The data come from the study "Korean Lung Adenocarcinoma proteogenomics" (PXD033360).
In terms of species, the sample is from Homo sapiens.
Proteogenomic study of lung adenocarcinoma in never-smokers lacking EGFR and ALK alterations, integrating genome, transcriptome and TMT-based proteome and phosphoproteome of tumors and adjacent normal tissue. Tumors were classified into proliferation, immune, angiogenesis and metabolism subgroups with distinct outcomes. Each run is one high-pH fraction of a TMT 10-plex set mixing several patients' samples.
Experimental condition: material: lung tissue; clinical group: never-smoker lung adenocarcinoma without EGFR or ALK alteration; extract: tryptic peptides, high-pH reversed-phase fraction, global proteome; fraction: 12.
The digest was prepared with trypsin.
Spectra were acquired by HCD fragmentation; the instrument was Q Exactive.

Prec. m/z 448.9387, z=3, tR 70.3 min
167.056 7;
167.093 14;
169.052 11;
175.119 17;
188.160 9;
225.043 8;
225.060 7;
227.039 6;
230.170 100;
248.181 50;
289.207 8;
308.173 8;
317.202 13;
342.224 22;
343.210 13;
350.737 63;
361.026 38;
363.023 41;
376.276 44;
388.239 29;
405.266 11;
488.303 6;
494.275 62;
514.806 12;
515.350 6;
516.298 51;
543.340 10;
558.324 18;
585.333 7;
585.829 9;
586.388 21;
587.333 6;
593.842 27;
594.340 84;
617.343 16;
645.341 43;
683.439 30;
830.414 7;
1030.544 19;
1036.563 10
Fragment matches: 376.276 -> y1 | 350.737 -> y4++ | 514.806 -> y7++ | 317.202 -> b1 | 388.239 -> b2 | 516.298 -> b3 | 645.341 -> b4 | 515.350 -> y2-NH3 | 586.388 -> y3-NH3 | 683.439 -> y4-NH3 | 342.224 -> y4-NH3++ | 289.207 -> a1 | 488.303 -> a3 | 617.343 -> a4 | 230.170 -> intact tag
Sequences that fit:
1. [TMT6plex]-SAQEPARK[TMT6plex] (very strong)
PTMs: a TMT 6/10/11-plex tag on the N-terminus and a TMT 6/10/11-plex tag on K8 | Elemental formula: C52[13C]8H103N15[15N]2O17 | Monoisotopic mass: 1343.7927 Da | Precursor error: +1.2 ppm | Backbone bonds with an ion: 5 of 7 | Protein: DnaJ homolog subfamily B member 1 (DNAJB1, P25685) | Position in protein: 151-158 | Organism: Homo sapiens | Observed mass: 1343.794 Da